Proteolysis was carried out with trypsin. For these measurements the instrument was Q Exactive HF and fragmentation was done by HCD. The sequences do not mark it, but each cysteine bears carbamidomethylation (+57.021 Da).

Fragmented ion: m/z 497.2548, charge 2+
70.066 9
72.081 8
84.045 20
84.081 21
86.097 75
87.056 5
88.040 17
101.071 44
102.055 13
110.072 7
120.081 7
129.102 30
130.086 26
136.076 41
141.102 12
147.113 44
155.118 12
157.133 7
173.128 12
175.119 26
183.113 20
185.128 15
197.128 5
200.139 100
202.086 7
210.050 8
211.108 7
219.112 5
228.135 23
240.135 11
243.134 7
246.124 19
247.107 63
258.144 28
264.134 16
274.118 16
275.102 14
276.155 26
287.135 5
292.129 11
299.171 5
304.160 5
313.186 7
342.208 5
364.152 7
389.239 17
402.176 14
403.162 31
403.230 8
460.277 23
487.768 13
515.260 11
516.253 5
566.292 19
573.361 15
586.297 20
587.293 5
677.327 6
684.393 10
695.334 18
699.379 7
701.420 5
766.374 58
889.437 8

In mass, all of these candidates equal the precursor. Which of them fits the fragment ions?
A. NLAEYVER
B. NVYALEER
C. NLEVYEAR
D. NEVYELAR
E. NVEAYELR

A - NLAEYVER. The matched b and y ions number 8 for A, 2 for B, 3 for C, 1 for D and 1 for E.

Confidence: very strong
Labelled peaks: 200.139 is a2 | 86.097 is imm L/I | 766.374 is y6 | 136.076 is imm Y | 175.119 is y1 | 228.135 is b2 | 84.045 is imm E-H2O | 566.292 is y4 | 695.334 is y5 | 102.055 is imm E | 72.081 is imm V | 403.230 is y3 | 211.108 is b2-NH3 | 364.152 is internal AEY | 677.327 is y5-H2O | 87.056 is a1 | 304.160 is y2 | 287.135 is y2-NH3 | 299.171 is b3